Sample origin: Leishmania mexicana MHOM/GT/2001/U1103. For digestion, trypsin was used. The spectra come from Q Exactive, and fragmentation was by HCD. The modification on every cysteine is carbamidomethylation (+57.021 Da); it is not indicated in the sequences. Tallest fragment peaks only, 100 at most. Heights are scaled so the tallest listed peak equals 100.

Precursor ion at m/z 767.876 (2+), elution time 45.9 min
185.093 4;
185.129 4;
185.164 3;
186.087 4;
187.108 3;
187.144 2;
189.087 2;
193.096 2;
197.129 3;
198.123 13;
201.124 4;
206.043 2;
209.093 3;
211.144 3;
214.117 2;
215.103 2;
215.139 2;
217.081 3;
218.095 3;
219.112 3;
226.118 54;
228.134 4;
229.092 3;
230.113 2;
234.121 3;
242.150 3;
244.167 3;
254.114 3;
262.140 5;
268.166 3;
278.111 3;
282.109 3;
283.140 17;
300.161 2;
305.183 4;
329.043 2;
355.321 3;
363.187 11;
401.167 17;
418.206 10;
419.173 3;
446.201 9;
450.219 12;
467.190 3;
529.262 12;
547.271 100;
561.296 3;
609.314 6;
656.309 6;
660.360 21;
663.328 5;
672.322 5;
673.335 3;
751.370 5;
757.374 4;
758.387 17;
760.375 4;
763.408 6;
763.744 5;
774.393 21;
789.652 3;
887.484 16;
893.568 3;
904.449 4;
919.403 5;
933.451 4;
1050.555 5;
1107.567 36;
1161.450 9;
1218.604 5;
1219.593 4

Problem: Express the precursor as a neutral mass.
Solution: From (m/z − 1.00728) × 2 we get 1533.737 Da.

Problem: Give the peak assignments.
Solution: 262.140 [y2 +DK], 363.187 [y3 +T], 450.219 [y4 +S], 547.271 [y5 +P], 660.360 [y6 +L], 774.393 [y7 +N], 887.484 [y8 +L], 1050.555 [y9 +Y], 1107.567 [y10 +G], 529.262 [y5-H2O], 757.374 [y7-NH3], 1218.604 [y11-NH3], 609.314 [y11-H2O^2], 282.109 [b3-H2O], 467.190 [b5-H2O], 185.093 [int(SP)], 186.087 [int(QG)], 189.087 [int(ST)], 198.123 [int(PQ-CO)], 211.144 [int(LP)], 217.081 [int(TD)], 226.118 [int(PQ)], 228.134 [int(LN)], 283.140 [int(PQG)], 401.167 [int(PSTD)], 446.201 [int(PQGY)], 673.335 [int(PQGYLN)]

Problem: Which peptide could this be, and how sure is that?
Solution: DSPQGYLNLPSTDK
Match confidence: 99%

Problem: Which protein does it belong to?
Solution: GOLD domain-containing protein (LMXM_30_1120, E9B1Q9), residues 83 to 96.

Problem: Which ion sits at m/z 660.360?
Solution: That's y6 at m/z 660.360, in other words the last 6 residues (LPSTDK), charge 1+.